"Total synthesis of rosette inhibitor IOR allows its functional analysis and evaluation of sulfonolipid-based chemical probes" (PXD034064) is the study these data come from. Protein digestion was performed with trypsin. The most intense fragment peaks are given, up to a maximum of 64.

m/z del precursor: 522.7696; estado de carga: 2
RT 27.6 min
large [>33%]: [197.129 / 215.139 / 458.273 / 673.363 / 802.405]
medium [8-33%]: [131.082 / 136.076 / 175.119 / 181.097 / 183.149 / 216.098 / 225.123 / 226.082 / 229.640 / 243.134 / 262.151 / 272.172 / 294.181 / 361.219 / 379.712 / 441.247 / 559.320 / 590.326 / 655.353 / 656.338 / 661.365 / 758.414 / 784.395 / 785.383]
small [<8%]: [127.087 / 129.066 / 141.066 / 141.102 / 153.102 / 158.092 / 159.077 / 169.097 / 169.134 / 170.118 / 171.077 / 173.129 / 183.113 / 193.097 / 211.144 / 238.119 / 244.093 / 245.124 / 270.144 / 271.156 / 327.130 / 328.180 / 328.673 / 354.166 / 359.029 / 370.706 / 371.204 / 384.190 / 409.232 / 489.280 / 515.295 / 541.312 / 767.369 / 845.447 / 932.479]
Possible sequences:
- ELENTPVSR (0.99)
Chemical formula: C43H73N13O17 | Calculated monoisotopic mass: 1043.5247 Da | Mass error: -0.1 ppm | Bonds covered: 7 of 8 | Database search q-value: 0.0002 | Protein: Replication protein A subunit (PTSG_10947, F2US95) | Organism: Salpingoeca rosetta | Neutral mass: 1043.525 Da
Fragment matches: 175.119 y(1)+, 262.151 y(2)+, 361.219 y(3)+, 458.273 y(4)+, 229.640 y(4)++, 559.320 y(5)+, 673.363 y(6)+, 802.405 y(7)+, 243.134 b(2)+, 158.092 y(1)-NH3+, 245.124 y(2)-NH3+, 441.247 y(4)-NH3+, 541.312 y(5)-H2O+, 271.156 y(5)-H2O++, 655.353 y(6)-H2O+, 656.338 y(6)-NH3+, 328.180 y(6)-H2O++, 328.673 y(6)-NH3++, 784.395 y(7)-H2O+, 785.383 y(7)-NH3+, 225.123 b(2)-H2O+, 354.166 b(3)-H2O+, 215.139 a(2)+, 169.134 int PV-CO, 197.129 int PV, 216.098 int NT, 226.082 int EN-H2O, 244.093 int EN
Probably co-isolated: LSSPATLNSR, charge 2, m/z 523.29; its peaks: 489.280 y(4)+, 590.326 y(5)+, 661.365 y(6)+, 758.414 y(7)+, 845.447 y(8)+, 932.479 y(9)+